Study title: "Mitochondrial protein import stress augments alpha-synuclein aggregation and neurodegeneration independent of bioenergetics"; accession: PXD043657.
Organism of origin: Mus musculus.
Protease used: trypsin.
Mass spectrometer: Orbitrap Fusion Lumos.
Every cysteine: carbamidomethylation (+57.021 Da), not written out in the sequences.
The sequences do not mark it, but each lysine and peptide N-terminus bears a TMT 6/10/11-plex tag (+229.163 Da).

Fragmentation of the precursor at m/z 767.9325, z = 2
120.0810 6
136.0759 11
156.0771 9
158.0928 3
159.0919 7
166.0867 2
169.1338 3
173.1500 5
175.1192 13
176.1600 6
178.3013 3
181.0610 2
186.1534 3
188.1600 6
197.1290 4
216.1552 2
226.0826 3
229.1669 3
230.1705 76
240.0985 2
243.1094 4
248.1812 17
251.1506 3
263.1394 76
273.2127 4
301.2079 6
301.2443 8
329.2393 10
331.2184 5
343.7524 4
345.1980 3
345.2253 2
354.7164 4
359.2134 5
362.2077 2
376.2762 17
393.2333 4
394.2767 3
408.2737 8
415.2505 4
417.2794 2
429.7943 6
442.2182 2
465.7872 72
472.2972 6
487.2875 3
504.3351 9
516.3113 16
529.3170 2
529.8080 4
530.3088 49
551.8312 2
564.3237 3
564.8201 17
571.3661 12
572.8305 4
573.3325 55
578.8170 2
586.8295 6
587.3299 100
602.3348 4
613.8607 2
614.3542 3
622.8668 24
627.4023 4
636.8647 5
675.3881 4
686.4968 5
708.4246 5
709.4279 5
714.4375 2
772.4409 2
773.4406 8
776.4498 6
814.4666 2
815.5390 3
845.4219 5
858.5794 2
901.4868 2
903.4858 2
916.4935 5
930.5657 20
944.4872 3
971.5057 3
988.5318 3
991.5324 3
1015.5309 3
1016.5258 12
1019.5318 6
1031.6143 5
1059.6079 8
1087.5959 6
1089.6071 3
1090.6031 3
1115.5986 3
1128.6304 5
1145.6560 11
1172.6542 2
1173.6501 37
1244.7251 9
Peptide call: VKEDENVPF, probability 0.99
Elemental formula: C64[13C]8H113N13[15N]2O21
Matched intensity: 52%
Source protein: Ras-related protein Ral-A (Rala, P63321)
Location: 114-122
Organism: Mus musculus
Cleavage: one end was not made by the enzyme
Fragment matches:
Imm-F	120.0810
y1	166.0867
internal VP-CO	169.1338
internal VP	197.1290
intact tag	230.1705
y2	263.1394
a1	301.2443
b1	329.2393
y3	362.2077
b4^2	465.7872
b5^2	530.3088
b6-NH3^2	578.8170
b6^2	587.3299
internal KED	602.3348
b7^2	636.8647
b2	686.4968
b3	815.5390
b4	930.5657
a5	1031.6143
b5	1059.6079
a6	1145.6560
b6	1173.6501